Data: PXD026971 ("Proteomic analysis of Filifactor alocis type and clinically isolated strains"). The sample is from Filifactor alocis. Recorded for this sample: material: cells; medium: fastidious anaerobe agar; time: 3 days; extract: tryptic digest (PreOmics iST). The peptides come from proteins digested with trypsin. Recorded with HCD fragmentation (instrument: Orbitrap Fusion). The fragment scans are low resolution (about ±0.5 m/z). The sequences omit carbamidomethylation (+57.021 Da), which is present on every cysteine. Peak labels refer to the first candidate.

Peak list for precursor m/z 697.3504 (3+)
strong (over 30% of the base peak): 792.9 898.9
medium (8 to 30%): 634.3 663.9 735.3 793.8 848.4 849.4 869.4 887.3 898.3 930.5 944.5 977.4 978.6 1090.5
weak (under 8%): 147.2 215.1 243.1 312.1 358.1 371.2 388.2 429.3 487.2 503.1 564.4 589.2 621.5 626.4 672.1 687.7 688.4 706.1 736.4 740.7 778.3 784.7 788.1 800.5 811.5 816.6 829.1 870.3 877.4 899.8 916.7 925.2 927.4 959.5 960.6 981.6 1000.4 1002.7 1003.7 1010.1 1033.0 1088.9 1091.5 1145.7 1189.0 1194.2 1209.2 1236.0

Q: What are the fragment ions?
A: 147.2 is y1 | 312.1 is b3-H2O | 371.2 is y3-NH3 | 388.2 is y3 | 634.3 is y5 | 735.3 is y6 | 736.4 is y6 M+1 | 816.6 is y15++ | 848.4 is y7 | 887.3 is b9 | 959.5 is y8-H2O | 977.4 is y8 | 1000.4 is b10 | 1090.5 is y9 | 1091.5 is y9 M+1

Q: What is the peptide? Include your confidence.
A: ESLEAGGNEIIELTMDQLK (confident)

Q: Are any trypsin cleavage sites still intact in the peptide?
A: None present.

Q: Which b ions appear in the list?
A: b9 and b10.

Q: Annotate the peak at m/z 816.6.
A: m/z 816.6: y15++, the last 15 residues (AGGNEIIELTMDQLK), charge 2+.

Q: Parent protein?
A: Amidinotransferase family protein (HMPREF0389_00349, D6GRZ3), residues 222 to 240.